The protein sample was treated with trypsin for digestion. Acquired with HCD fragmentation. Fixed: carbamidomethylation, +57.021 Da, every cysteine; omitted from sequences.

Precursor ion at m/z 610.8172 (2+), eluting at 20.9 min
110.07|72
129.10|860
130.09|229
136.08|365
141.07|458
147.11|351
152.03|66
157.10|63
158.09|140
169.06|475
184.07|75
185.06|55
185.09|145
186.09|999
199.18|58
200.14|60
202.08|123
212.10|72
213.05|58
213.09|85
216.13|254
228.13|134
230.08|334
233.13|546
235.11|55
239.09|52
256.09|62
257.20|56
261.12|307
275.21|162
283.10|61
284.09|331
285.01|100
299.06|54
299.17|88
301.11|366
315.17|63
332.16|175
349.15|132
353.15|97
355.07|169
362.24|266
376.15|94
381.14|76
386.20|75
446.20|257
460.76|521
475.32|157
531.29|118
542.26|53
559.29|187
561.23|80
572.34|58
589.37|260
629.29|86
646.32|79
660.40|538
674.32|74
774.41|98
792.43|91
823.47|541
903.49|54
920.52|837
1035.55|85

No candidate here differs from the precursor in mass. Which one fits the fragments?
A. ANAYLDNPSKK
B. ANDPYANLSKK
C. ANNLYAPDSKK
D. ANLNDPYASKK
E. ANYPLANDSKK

B, sequence ANDPYANLSKK.

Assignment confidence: 0.99
Matched peaks: 186.09 (b_2), 129.10 (y_1-H2O), 920.52 (y_8), 233.13 (int. PY-CO), 823.47 (y_7), 660.40 (y_6), 460.76 (y_8++), 169.06 (b_2-NH3), 301.11 (b_3), 136.08 (immonium Y), 147.11 (y_1), 230.08 (int. ND), 284.09 (b_3-NH3), 261.12 (int. PY), 362.24 (y_3), 589.37 (y_5), 446.20 (int. PYAN), 216.13 (int. SK), 130.09 (y_1-NH3), 559.29 (int. PYANL), 332.16 (int. PYA), 275.21 (y_2), 475.32 (y_4), 185.09 (int. DP-CO), 158.09 (a_2), 228.13 (int. NL), 349.15 (int. YAN), 202.08 (int. ND-CO), 376.15 (int. DPY), 299.17 (int. ANL), 1035.55 (y_9), 213.09 (int. DP), 561.23 (b_5), 646.32 (int. PYANLS), 381.14 (b_4-NH3), 386.20 (int. ANLS), 315.17 (int. NLS), 283.10 (b_3-H2O), 200.14 (int. NL-CO), 572.34 (y_5-NH3), 257.20 (y_2-H2O), 235.11 (int. YA), 903.49 (y_8-NH3)